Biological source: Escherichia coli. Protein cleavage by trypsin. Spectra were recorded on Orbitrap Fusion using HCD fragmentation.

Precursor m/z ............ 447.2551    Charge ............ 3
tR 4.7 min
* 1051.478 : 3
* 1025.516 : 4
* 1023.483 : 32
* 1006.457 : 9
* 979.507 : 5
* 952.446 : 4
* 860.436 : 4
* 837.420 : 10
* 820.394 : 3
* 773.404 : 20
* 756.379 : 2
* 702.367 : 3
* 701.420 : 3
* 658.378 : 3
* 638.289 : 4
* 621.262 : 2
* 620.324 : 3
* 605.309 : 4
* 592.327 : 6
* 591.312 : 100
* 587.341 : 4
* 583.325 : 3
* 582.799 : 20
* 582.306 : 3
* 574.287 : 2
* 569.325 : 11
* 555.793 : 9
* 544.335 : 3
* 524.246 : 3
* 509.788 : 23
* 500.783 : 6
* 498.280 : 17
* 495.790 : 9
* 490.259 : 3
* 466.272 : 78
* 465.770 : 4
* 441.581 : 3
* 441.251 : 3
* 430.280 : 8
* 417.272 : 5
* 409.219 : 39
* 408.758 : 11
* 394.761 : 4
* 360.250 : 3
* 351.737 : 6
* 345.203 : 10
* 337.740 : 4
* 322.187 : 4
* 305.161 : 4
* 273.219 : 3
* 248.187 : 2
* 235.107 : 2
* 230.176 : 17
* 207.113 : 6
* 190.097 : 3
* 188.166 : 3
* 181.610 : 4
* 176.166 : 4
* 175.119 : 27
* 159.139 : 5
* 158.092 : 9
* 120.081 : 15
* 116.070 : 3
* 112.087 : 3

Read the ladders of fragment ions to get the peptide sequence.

At charge 3+, a precursor m/z of 447.2551 gives a neutral mass of 1338.743 Da.

Reading from the C-terminal end, the y series starts at water plus a proton (19.018):
y1 175.119: +156.101 = R
y2 322.187: +147.068 = F
y3 409.219: +87.032 = S
y4 524.246: +115.027 = D
y5 638.289: +114.043 = N
From the final y ion to the whole peptide (MH+): 701.46 = perhaps D + K(+229.16), after taking off the terminal +229.16 (order unknown)

Reading, N- to C-terminus: <gap 701.46>NDSFR (unresolved stretches are given as masses).

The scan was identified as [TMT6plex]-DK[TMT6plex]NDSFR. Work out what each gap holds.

[TMT6plex]-DK[TMT6plex] weighs 701.448, for the gap of 701.46.
Whole peptide: calculated 1338.730 Da, measured 1338.743.

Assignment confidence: high, 99%
Ions assigned: 175.12 is y1, 322.19 is y2, 409.22 is y3, 524.25 is y4, 638.29 is y5, 498.28 is y6(2+), 345.20 is b1, 351.74 is b2(2+), 408.76 is b3(2+), 466.27 is b4(2+), 509.79 is b5(2+), 583.33 is b6(2+), 158.09 is y1-NH3, 305.16 is y2-NH3, 621.26 is y5-NH3, 500.78 is b5-H2O(2+), 441.25 is precursor-H2O(3+), 441.58 is precursor-NH3(3+), 207.11 is internal-SF-CO, 235.11 is internal-SF, 587.34 is internal-K[TMT6plex]ND, 112.09 is R-NH3 immonium, 120.08 is F immonium